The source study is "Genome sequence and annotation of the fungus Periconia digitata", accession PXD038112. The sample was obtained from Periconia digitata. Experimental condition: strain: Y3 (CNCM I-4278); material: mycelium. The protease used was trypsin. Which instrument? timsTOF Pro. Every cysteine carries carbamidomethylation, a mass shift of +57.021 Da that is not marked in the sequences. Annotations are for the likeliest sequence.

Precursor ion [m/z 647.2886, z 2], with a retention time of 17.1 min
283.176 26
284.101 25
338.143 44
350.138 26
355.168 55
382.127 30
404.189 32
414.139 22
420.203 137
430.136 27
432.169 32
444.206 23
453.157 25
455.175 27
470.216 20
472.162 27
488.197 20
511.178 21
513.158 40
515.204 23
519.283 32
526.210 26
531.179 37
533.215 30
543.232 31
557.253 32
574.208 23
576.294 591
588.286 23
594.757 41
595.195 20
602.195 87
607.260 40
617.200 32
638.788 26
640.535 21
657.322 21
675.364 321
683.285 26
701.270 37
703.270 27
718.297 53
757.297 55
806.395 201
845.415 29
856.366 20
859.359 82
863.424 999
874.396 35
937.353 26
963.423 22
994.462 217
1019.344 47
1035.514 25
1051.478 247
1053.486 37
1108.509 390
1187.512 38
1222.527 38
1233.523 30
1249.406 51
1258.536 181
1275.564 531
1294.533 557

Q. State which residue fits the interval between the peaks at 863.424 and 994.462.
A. Here the gap is 131.038, a match for methionine (M) with its residue mass of 131.040.

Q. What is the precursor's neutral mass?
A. Subtract 1.00728 from the m/z and multiply the result by 2: 1292.563 Da.

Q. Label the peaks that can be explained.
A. 420.20 y4, 519.28 y5, 576.29 y6, 675.36 y7, 806.40 y8, 863.42 y9, 994.46 y10, 1051.48 y11, 1108.51 y12, 1222.53 y13, 488.20 b6, 718.30 b8, 874.40 b10, 845.42 y9-H2O, 414.14 b5-NH3, 602.20 b7-NH3, 701.27 b8-NH3, 757.30 b9-H2O, 856.37 b10-H2O, 638.79 precursor-NH3 2+

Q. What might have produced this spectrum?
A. ANGGMGMVGVSDAK, probability 0.99

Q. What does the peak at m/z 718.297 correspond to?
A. The peak at m/z 718.297 is the ion b8, which here means the first 8 residues (ANGGMGMV), charge 1+.

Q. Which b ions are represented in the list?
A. b6, b8 and b10.

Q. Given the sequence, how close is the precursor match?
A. Calculated m/z: 647.2999; error: -17.5 ppm.

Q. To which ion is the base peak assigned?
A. For m/z 863.424, the assignment is y9: the last 9 residues (GMVGVSDAK), charge 1+.